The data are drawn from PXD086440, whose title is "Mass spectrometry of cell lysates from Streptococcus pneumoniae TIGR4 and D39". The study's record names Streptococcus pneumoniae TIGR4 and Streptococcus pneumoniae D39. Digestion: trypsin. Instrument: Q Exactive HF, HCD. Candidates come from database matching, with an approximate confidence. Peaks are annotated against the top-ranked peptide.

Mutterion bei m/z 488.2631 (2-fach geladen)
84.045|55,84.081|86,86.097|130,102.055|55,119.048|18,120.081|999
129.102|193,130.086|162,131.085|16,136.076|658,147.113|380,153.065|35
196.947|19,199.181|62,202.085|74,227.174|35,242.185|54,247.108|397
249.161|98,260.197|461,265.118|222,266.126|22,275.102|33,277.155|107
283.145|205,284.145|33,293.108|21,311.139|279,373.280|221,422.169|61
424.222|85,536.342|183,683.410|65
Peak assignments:
ion	m/z
y1	147.113
y2	260.197
y3	373.280
y4	536.342
y5	683.410
b2	293.108
y1-H2O	129.102
y1-NH3	130.086
y2-H2O	242.185
b2-H2O	275.102
b3-H2O	422.169
a1	102.055
a2	265.118
internal IL-CO	199.181
internal IL	227.174
internal YI-CO	249.161
internal YI	277.155
internal YF-CO	283.145
internal YF	311.139
internal FYI	424.222
imm. E-H2O	84.045
imm. K-NH3	84.081
imm. L/I	86.097
imm. F	120.081
imm. Y	136.076
First choice: EYFYILK
Probability correct: 99%
PTMs: none
Calculated mass: 974.5113 Da
Cleavages seen: 5 of 6
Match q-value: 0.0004
Protein match: Capsular polysaccharide biosynthesis protein Cps4E (cps4E, A0A0H2UNI5)
Taxon: Streptococcus pneumoniae
Neutral mass: 974.512 Da
Order not shown by the fragments: E1-Y2